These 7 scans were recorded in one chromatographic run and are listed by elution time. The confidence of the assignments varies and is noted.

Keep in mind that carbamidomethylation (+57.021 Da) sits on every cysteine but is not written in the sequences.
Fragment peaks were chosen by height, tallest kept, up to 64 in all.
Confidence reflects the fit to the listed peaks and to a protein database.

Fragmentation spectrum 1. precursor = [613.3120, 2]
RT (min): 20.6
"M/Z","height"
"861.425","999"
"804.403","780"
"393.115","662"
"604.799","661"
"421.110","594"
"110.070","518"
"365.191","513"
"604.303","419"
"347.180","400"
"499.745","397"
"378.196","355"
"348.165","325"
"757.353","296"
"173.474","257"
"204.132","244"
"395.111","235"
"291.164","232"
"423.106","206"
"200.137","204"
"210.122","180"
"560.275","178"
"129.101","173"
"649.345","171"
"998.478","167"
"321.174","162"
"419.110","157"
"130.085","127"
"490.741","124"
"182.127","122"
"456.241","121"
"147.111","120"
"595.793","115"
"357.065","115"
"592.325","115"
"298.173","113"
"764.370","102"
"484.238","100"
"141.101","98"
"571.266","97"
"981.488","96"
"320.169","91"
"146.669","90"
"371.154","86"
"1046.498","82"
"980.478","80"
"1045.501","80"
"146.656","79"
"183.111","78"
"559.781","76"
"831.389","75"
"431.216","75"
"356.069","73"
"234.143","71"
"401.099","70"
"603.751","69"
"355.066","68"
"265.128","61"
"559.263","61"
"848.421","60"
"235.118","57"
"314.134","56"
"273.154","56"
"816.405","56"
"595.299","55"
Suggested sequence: unidentified
Neutral mass: 1224.609 Da

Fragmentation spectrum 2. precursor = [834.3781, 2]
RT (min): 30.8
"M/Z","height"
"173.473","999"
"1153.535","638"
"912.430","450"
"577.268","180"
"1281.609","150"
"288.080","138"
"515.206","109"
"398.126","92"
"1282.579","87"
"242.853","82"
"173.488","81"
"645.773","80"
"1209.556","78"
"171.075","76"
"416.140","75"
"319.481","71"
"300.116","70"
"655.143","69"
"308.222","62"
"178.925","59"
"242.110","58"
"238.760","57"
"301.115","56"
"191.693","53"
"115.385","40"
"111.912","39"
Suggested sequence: DGDVGAP[Oxidation]GAP[Oxidation]GP[Oxidation]AGPAGEK [20%]; or DGDVGAP[Oxidation]GAP[Oxidation]GPAGP[Oxidation]AGEK [20%]
The site of the modification is ambiguous.
Neutral mass: 1666.742 Da
Ion assignments for the first candidate:
y10: 912.430
y13 +P[Oxidation]GA: 1153.535
y13²⁺: 577.268
y15 +GA: 1281.609
b3 +DGD: 288.080
b6 +VGA: 515.206
int(P[Oxidation]G): 171.075
int(GAP[Oxidation]): 242.110

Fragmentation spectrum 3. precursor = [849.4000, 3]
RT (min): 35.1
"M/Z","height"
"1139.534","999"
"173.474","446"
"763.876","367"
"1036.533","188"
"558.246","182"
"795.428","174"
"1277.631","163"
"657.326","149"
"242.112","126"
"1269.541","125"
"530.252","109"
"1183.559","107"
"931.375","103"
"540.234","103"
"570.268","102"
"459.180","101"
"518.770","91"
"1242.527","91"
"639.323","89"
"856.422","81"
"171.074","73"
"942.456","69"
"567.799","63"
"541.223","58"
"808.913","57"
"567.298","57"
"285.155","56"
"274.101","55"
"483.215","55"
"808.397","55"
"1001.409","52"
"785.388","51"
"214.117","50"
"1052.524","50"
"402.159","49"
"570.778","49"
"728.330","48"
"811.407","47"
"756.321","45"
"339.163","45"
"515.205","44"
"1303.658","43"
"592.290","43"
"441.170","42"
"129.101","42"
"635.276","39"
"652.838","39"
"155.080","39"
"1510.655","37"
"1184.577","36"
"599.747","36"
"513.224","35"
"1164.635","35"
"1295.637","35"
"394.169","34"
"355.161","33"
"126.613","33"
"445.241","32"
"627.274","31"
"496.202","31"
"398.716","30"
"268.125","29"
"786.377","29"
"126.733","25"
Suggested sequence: GDRGETGNSGPP[Oxidation]GAP[Oxidation]GAP[Oxidation]GAPGPVGPSGK [35%]
Neutral mass: 2545.178 Da
Ion assignments:
y5: 445.241
y9: 795.428
y12 +P[Oxidation]GA: 1036.533
y12²⁺: 518.770
y15 +P[Oxidation]GA: 1277.631
y15²⁺: 639.323
y19²⁺: 808.397
b8²⁺: 394.169
b10 +SG: 931.375
b13²⁺ +PP[Oxidation]G: 599.747
b14 +A: 1269.541
b14²⁺: 635.276
b17 +P[Oxidation]GA: 1510.655
y1-H2O: 129.101
y5-H2O²⁺: 214.117
int(SGP): 242.112
int(GPP[Oxidation]): 268.125
int(PP[Oxidation]GA): 339.163
int(SGPP[Oxidation]): 355.161
int(ETGN): 402.159
int(P[Oxidation]GAP[Oxidation]GA): 483.215

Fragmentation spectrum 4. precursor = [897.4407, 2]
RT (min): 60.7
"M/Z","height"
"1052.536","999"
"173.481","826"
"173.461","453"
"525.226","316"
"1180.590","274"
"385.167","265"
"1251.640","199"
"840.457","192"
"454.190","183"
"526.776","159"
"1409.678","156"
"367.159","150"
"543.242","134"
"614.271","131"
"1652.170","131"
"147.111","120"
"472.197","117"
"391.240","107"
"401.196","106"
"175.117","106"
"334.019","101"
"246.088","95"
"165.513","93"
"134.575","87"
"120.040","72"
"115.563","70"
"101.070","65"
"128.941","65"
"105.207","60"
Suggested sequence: SN[Ammonia-loss]SISAAQPDLSSHLAGR [35%]
Neutral mass: 1792.867 Da
Ion assignments:
y1 +R: 175.117
y8: 840.457
y10 +PD: 1052.536
y10²⁺: 526.776
y11 +Q: 1180.590
y12 +A: 1251.640
y14 +SA: 1409.678
b4: 385.167
b5 +S: 472.197
b6 +A: 543.242
b7 +A: 614.271
b4-H2O: 367.159
b5-H2O: 454.190
b6-H2O: 525.226
immonium Q: 101.070

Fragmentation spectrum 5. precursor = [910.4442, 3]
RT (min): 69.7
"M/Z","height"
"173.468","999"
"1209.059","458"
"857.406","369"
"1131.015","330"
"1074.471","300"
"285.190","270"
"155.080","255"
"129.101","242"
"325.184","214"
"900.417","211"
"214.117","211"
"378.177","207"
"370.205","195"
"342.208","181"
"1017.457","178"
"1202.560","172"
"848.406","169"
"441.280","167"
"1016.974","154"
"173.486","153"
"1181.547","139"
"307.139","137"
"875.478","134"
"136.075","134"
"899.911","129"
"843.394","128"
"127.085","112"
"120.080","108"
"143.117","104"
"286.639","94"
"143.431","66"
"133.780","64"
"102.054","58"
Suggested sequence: VGGVGVIDYANRN[Deamidated]PNPEQIDEIACK [35%]; or VGGVGVIDYANRNPN[Deamidated]PEQIDEIACK [30%]; or VGGVGVIDYAN[Deamidated]RNPNPEQIDEIACK [25%]
The site of the modification is ambiguous.
Neutral mass: 2728.311 Da
Ion assignments for the first candidate:
y2 +CK: 307.139
y3 +A: 378.177
y7: 848.406
y10 +PEQ: 1202.560
y15²⁺: 899.911
y17²⁺ +YA: 1016.974
y18²⁺ +D: 1074.471
y19²⁺ +I: 1131.015
y21²⁺ +GV: 1209.059
b3 +VGG: 214.117
b5 +VG: 370.205
a2: 129.101
a5: 342.208
immonium E: 102.054
immonium Y: 136.075
y15²⁺ M+1: 900.417

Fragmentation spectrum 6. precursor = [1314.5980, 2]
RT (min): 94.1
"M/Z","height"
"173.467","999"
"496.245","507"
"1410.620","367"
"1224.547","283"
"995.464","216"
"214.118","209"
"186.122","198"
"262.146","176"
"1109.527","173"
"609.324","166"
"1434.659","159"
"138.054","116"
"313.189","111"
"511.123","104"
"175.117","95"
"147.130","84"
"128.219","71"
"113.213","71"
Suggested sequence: NVVN[Deamidated]GQAFSNWWDNGSNQISFSR [75%]; or NVVNGQAFSN[Deamidated]WWDNGSNQISFSR [5%]
Neutral mass: 2627.181 Da
Ion assignments for the first candidate:
y1 +R: 175.117
y2 +S: 262.146
y4 +SF: 496.245
y5 +I: 609.324
y9: 995.464
y10 +N: 1109.527
y11 +D: 1224.547
y12 +W: 1410.620
b2 +NV: 214.118
b3 +V: 313.189
a2: 186.122

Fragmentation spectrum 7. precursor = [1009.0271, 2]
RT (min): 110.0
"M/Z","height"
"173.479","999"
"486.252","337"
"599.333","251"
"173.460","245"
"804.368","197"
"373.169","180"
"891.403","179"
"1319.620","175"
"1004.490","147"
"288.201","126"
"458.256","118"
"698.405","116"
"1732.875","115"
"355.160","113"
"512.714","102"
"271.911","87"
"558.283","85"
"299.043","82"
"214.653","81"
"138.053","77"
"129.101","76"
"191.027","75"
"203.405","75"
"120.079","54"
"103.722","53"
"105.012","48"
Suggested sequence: [Carbamyl]-LTDIIVSEVLSGADGTDIR [40%]
Neutral mass: 2016.040 Da
Ion assignments:
y2 +IR: 288.201
y8: 804.368
y9 +S: 891.403
y10 +L: 1004.490
y13 +SEV: 1319.620
b3 +[Carbamyl]-LTD: 373.169
b4 +I: 486.252
b5 +I: 599.333
b6 +V: 698.405
b3-H2O: 355.160
a1: 129.101
a4: 458.256

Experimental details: The sample analysed here came from Labeo rohita. Sample details: material: intestine tissue; treatment: vehicle (PBS injection); time: 48 hours post infection. Peptides were produced with trypsin as the protease. Measured on Orbitrap Fusion (HCD).